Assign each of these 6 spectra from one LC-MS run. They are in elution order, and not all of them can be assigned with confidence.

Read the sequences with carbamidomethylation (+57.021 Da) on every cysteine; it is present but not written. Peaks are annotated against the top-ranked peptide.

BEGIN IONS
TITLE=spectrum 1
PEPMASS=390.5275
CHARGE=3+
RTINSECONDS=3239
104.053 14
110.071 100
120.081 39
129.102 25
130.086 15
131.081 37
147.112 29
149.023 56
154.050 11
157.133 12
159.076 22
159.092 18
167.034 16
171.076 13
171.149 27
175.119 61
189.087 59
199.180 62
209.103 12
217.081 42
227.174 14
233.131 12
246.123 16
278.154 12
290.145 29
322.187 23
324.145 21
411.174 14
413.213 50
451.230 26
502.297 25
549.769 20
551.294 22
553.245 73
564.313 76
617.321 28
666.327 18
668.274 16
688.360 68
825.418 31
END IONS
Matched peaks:
110.071 imm. H
131.081 a2
159.076 b2
159.092 imm. W
175.119 y1
209.103 internal HA
290.145 y2
324.145 internal WH
411.174 internal SWH
413.213 y7++
502.297 y4
549.769 y9++
553.245 b5
617.321 y5
668.274 b6
688.360 y6
825.418 y7
Peptide matches:
- ASWHADIVDR (confidence 0.99)
Mass error: -1.6 ppm
Bonds covered: 8 of 9

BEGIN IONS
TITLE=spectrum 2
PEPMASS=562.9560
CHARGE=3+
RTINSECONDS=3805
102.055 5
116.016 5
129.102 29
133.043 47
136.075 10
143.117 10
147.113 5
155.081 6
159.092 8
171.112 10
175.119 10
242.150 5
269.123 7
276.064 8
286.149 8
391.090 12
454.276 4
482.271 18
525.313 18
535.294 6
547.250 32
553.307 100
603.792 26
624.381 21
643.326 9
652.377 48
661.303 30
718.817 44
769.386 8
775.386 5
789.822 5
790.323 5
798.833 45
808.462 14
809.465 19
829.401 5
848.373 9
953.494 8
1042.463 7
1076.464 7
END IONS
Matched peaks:
102.055 a1
129.102 y1-H2O
147.113 y1
535.294 y10-H2O++
775.386 y7
Peptide matches:
- EAEGNVALKIEEAEGK (confidence 0.60)
Looks chimeric with: ERPVAVCDDISCWSQNRR (4+), giving y1 175.119, b2 286.149, b4 482.271, b5 553.307, b6 652.377, b9 1042.463

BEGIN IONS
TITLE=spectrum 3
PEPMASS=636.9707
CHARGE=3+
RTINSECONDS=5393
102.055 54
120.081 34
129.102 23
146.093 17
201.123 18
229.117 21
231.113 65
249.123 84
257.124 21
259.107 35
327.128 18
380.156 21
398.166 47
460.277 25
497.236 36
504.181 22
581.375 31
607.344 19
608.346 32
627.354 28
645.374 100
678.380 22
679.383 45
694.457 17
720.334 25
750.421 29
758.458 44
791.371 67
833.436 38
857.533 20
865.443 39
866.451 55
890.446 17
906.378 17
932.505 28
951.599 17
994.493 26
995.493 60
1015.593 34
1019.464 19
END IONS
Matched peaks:
102.055 imm. E
720.334 y6
791.371 y7
890.446 y8
906.378 b8
1019.464 b9
Peptide matches:
- VKECSMGNLVADAMLDR (confidence 0.90)
Mass error: -0.0 ppm
Bonds covered: 4 of 16
Looks chimeric with: QQSAVIPLLM(+15.99)R (2+), giving b2 257.124, y5 645.374, y6 758.458, y7 857.533, y9 1015.593

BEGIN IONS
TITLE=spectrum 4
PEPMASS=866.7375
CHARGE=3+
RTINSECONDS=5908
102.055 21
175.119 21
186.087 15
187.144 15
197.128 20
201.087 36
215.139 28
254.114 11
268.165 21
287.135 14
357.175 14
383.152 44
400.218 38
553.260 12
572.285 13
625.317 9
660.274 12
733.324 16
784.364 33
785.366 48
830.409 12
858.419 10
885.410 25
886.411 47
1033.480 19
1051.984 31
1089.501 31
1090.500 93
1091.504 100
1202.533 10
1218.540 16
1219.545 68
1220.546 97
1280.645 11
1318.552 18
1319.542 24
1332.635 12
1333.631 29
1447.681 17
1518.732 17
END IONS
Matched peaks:
102.055 imm. E
175.119 y1
254.114 b3
383.152 b4
553.260 b6
660.274 y10++
733.324 y5
1051.984 y18++
1319.542 y10
1518.732 b15-H2O
Peptide matches:
- (-17.03)-QAAELGADIIKADPCDDVEEYHR (confidence 0.90)
Mass error: +7.8 ppm
Bonds covered: 7 of 22
Protein's organism: Rhizobium leguminosarum

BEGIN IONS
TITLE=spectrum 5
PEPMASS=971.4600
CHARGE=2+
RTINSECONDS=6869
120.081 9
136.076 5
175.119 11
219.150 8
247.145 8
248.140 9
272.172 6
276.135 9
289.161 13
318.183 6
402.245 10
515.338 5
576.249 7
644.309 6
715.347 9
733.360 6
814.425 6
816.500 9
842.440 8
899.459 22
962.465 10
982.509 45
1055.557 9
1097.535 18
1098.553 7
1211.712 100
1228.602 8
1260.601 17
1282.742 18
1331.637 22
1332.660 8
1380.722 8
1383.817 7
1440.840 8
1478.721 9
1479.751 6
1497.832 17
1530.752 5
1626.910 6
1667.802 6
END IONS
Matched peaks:
120.081 imm. F
136.076 imm. Y
175.119 y1
248.140 a2
272.172 y2
276.135 b2
814.425 y6
962.465 precursor-H2O++
982.509 y8
1097.535 y9
1260.601 y10
1331.637 y11
1478.721 y12
Peptide matches:
- QFSTFAYDPAWIENPR (confidence 0.99)
Mass error: -0.1 ppm
Bonds covered: 9 of 15

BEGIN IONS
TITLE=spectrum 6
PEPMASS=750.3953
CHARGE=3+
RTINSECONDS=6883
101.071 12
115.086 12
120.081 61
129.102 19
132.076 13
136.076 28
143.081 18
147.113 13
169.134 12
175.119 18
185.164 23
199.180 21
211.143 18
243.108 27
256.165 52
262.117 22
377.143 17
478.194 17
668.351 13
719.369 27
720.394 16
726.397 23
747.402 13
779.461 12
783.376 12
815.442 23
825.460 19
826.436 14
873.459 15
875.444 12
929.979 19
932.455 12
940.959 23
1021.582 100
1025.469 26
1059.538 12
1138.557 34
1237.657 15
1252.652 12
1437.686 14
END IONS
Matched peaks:
101.071 imm. Q
115.086 a2
143.081 b2
175.119 y1
256.165 b3
668.351 y6
719.369 y13++
783.376 y7
826.436 y15++
932.455 y17-NH3++
940.959 y17++
1025.469 y9
1138.557 y10
1437.686 y13
Peptide matches:
- AALIDNTIDAILNQDAGHEVR (confidence 0.85)
- AALLDNTIDAILNQDAGHEVR (confidence 0.05)
Mass alone cannot separate the I and L versions.
Mass error: +8.6 ppm
Bonds covered: 10 of 20
Looks chimeric with: FNDTPVVTFGVFR (2+), giving b2 262.117, b3 377.143, b4 478.194, y6 726.397, y7 825.460, y9 1021.582, y11 1237.657

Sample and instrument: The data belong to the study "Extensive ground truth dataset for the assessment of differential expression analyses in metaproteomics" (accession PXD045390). Enzymatic digestion was performed using trypsin. Note that the data were acquired on Orbitrap Exploris 480 with HCD fragmentation.